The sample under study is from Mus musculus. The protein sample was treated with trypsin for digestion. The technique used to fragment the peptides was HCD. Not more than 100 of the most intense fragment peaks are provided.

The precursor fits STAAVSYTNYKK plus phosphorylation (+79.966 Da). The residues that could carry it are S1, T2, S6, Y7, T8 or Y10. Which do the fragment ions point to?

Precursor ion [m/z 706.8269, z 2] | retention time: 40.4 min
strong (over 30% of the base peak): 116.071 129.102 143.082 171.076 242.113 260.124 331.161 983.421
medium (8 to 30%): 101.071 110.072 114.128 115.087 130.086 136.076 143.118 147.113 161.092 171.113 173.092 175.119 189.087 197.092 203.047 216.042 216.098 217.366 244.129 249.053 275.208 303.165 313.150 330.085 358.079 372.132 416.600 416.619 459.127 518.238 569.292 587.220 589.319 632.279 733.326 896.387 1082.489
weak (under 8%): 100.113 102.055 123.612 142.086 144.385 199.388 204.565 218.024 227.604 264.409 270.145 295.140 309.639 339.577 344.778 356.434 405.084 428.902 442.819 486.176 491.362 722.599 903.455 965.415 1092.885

Judged by y3 at 518.238 and y4 at 632.279, the fit is to Y10 and not to T8. The ions y3 at 518.238, y4 at 632.279 and y5 at 733.326 fit Y10 and not Y7. y3 at 518.238, y5 at 733.326 and y6 at 896.387 will fit Y10 but will not fit S6. site: Y10 | peptide: STAAVSYTNY[+79.9663]KK.

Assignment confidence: 99%
Peak assignments:
  147.11 y1
  275.21 y2
  518.24 y3
  632.28 y4
  733.33 y5
  896.39 y6
  983.42 y7
  1082.49 y8
  189.09 b2
  260.12 b3
  331.16 b4
  129.10 y1-H2O
  130.09 y1-NH3
  965.42 y7-H2O
  171.08 b2-H2O
  242.11 b3-H2O
  313.15 b4-H2O
  161.09 a2
  303.17 a4
  115.09 AA-CO internal
  143.08 AA internal
  143.12 AV-CO internal
  171.11 AV internal
  173.09 TA internal
  216.10 TN internal
  244.13 TAA internal
  330.09 NY[+79.9663]-CO internal
  358.08 NY[+79.9663] internal
  372.13 Y[+79.9663]K internal
  459.13 TNY[+79.9663] internal
  486.18 NY[+79.9663]K internal
  587.22 TNY[+79.9663]K internal
  136.08 imm(Y)
  216.04 imm(Y(ph))